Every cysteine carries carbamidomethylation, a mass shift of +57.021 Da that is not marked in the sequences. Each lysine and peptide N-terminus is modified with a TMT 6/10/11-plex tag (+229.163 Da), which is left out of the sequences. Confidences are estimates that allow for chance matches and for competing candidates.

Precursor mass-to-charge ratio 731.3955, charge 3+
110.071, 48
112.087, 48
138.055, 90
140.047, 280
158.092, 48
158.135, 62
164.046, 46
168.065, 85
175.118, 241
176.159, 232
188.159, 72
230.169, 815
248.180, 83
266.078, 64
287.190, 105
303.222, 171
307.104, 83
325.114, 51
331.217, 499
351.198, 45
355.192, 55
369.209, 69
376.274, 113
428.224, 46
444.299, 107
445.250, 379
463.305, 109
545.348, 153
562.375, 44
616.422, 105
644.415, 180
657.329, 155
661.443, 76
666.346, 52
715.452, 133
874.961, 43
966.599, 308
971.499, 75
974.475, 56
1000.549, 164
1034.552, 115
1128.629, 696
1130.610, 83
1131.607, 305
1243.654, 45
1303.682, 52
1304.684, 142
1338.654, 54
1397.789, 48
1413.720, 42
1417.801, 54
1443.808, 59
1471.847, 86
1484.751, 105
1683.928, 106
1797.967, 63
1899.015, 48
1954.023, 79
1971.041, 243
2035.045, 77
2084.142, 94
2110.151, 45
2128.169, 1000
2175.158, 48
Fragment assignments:
* 175.118 = y1
* 445.250 = y4
* 657.329 = y6
* 1128.629 = y9
* 1243.654 = y10
* 331.217 = b1
* 444.299 = b2
* 545.348 = b3
* 644.415 = b4
* 715.452 = b5
* 158.092 = y1-NH3
* 428.224 = y4-NH3
* 1413.720 = y12-CH4SO
* 1484.751 = y13-CH4SO
* 1797.967 = y16-CH4SO
* 1000.549 = b8-CH4SO
* 1471.847 = b11-CH4SO
* 1683.928 = b13-CH4SO
* 303.222 = a1
* 616.422 = a4
* 112.087 = imm R-NH3
* 230.169 = tag ion
Likeliest peptide: TLTVAM(+15.99)SDGGKPDNVGR
Reliability: 0.99
Other contenders: none
Mods: oxidation on M6
Molecular formula: C86[13C]8H160N24[15N]2O31S
Share of listed intensity explained: 47%
Bond coverage: 10 of 16
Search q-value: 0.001
From protein: Alanine--tRNA ligase (NEMVEDRAFT_v1g189992, A7SHU9)
Position in protein: 303-319
Protein's organism: Nematostella vectensis
Order taken from the database: M6-S7, G9-K11, P12-D13, N14-G16

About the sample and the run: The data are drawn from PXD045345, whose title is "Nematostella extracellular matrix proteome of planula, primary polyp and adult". The sample is from Nematostella vectensis. Sample details: material: decellularized mesoglea (extracellular matrix). The proteins were cleaved with trypsin. Which instrument? Q Exactive.